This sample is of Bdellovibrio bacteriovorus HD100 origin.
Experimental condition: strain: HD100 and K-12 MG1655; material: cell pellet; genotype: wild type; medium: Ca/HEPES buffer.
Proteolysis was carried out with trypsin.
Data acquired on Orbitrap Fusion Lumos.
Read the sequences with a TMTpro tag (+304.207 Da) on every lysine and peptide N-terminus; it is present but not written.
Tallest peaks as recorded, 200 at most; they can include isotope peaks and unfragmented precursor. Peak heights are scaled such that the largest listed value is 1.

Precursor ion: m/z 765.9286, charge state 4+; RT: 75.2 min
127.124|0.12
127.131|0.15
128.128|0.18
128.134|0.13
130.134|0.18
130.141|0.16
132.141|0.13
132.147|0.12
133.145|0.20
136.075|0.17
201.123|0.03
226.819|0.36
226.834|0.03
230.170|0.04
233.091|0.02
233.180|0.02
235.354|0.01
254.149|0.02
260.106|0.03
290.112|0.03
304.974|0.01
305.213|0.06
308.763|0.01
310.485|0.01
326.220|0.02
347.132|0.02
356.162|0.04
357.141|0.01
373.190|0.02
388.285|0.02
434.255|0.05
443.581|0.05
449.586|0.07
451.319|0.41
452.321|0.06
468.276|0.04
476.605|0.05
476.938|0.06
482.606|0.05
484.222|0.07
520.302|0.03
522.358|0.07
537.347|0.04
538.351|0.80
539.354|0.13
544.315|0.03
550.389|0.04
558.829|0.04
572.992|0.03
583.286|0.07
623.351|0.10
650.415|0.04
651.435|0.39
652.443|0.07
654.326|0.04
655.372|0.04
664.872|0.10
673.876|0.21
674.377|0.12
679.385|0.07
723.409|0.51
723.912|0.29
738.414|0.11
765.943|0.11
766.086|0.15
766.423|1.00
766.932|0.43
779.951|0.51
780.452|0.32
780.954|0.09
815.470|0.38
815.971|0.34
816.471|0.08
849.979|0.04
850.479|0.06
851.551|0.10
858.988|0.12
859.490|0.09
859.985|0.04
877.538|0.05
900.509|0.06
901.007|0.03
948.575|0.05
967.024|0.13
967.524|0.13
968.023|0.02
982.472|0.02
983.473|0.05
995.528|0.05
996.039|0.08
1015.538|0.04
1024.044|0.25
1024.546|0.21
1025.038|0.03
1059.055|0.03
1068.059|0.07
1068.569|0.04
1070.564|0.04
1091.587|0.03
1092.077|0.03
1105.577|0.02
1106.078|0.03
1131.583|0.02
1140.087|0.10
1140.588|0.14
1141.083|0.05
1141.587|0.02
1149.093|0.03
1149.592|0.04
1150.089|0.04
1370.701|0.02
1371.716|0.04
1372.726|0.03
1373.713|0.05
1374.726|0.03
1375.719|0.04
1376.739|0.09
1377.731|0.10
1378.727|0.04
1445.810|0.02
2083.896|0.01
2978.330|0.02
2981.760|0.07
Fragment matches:
mz,ion
451.319,y1 +K
538.351,y2 +S
651.435,y3 +I
326.220,y3++
851.551,y5 +SL
468.276,b1 +Y
558.829,b4++ +SKE
623.351,b5++ +E
673.876,b6++ +T
1445.810,b7 +V
723.409,b7++
779.951,b8++ +L
815.470,b9++ +A
858.988,b10++ +S
967.024,b12++ +TD
995.528,b13++ +G
1024.044,b14++ +G
1105.577,b15++ +Y
1149.093,b16++ +S
664.872,b6-H2O++
849.979,b10-H2O++
850.479,b10-NH3++
900.509,b11-H2O++
1015.538,b14-NH3++
1140.087,b16-H2O++
201.123,internal TV
136.075,immonium Y
305.213,intact tag
127.124,tag reporter
127.131,tag reporter
128.128,tag reporter
128.134,tag reporter
130.134,tag reporter
130.141,tag reporter
132.141,tag reporter
132.147,tag reporter
133.145,tag reporter
452.321,y1 isotope
539.354,y2 isotope
652.443,y3 isotope
674.377,b6++ isotope
723.912,b7++ isotope
780.452,b8++ isotope
780.954,b8++ 2nd isotope
815.971,b9++ isotope
816.471,b9++ 2nd isotope
859.490,b10++ isotope
859.985,b10++ 2nd isotope
901.007,b11-H2O++ isotope
967.524,b12++ isotope
968.023,b12++ 2nd isotope
1024.546,b14++ isotope
1106.078,b15++ isotope
1140.588,b16-H2O++ isotope
1141.083,b16-H2O++ 2nd isotope
1141.587,b16-H2O++ 3rd isotope
1149.592,b16++ isotope
1150.089,b16++ 2nd isotope
Sequences that fit:
* YSKEETVLASTDGGYSLISK | near certain, 99%
Calculated monoisotopic mass: 3059.6848 Da
Error: +0.2 ppm
Organism: Bdellovibrio bacteriovorus
Measured neutral mass: 3059.685 Da
Order not shown by the fragments: S2-E4, T11-D12